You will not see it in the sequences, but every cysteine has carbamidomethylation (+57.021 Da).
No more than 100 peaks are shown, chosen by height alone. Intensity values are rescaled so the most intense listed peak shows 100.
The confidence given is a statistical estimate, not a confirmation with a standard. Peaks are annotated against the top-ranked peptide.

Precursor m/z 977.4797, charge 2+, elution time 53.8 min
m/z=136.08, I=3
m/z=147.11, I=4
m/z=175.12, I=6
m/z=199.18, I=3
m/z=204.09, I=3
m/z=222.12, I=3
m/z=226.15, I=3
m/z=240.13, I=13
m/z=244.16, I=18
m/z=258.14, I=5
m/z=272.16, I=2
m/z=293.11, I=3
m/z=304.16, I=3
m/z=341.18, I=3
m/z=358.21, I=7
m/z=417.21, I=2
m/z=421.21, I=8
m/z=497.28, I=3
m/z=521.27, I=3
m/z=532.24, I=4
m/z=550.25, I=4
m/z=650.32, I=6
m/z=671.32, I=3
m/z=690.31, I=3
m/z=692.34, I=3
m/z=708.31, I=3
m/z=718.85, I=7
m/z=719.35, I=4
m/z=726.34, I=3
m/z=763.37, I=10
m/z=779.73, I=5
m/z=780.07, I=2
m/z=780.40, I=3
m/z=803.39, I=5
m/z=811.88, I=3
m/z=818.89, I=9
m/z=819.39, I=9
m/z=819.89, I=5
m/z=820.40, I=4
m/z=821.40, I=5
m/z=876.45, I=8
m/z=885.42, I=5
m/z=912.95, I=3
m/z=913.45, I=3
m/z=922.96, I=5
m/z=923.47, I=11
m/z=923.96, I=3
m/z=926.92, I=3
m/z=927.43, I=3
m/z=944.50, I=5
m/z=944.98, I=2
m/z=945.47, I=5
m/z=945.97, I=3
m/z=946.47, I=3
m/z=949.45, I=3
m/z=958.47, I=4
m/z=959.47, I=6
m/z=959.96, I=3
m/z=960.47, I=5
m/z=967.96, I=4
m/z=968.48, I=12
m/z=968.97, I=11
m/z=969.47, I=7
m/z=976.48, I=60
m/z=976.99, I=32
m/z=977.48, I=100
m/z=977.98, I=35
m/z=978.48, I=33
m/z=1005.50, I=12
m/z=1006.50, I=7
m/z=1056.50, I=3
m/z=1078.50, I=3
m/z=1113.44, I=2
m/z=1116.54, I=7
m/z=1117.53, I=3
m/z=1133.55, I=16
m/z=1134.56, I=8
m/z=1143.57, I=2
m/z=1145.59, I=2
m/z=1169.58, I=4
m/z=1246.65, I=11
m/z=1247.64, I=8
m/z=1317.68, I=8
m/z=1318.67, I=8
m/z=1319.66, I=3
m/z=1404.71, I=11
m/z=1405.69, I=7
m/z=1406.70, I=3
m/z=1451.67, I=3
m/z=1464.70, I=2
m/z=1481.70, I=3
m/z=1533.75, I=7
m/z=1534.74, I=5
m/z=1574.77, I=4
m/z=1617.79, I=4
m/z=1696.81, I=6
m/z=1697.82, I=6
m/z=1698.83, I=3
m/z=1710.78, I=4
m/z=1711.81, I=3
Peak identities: 147.11: y1 | 244.16: y2 | 358.21: y3 | 521.27: y4 | 763.37: y6 | 876.45: y7 | 1005.50: y8 | 1133.55: y9 | 1246.65: y10 | 1317.68: y11 | 1404.71: y12 | 1533.75: y13 | 1696.81: y14 | 912.95: y15^2 | 258.14: b2 | 421.21: b3 | 550.25: b4 | 708.31: b6 | 821.40: b7 | 949.45: b8 | 1078.50: b9 | 1710.78: b14 | 226.15: y2-18 | 341.18: y3-17 | 1116.54: y9-17 | 650.32: y11-18^2 | 240.13: b2-18 | 532.24: b4-18 | 690.31: b6-18 | 803.39: b7-18 | 968.48: p-18^2 | 977.48: p^2 | 293.11: internal YE | 136.08: immonium Y | 913.45: y15^2+i | 968.97: p-18^2+i | 969.47: p-18^2+2i | 977.98: p^2+i | 978.48: p^2+2i | 1006.50: y8+i | 1134.56: y9+i | 1247.64: y10+i | 1318.67: y11+i | 1319.66: y11+2i | 1534.74: y13+i | 1697.82: y14+i | 1698.83: y14+2i
Sequence: EKYESALQEINQYNPK
Estimated confidence: 99%
Formula: C86H132N22O30; Theoretical neutral mass: 1952.9480 Da; Matched intensity: 61%; Cleavages seen: 14 of 15; Precursor neutral mass: 1952.945 Da

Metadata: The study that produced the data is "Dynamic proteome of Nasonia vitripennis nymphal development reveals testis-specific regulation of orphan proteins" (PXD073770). Sample species: Nasonia vitripennis. Proteins were subjected to digestion with trypsin. Mass spectrometer: Q Exactive HF.